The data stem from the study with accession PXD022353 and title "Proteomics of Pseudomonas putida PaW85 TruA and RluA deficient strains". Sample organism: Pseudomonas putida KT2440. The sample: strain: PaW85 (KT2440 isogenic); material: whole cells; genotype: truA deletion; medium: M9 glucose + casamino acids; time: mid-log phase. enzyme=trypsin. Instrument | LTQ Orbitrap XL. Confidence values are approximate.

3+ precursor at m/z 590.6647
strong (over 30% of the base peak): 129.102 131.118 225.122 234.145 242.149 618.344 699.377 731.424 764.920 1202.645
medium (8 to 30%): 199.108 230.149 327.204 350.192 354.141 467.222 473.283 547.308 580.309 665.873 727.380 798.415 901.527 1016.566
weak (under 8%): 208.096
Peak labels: y1-H2O (129.102), PT internal (199.108), b2-NH3 (225.122), TK internal (230.149), y2 (234.145), b2 (242.149), PTK internal (327.204), y5 (547.308), y6 (618.344), y12^2 (665.873), y7 (731.424), y14^2 (764.920), y9 (901.527), y10 (1016.566), y11 (1202.645)
Best candidate: IQPTKWDGILAALESK (prob. 50%); else LQPTKWDGILAALESK (prob. 50%)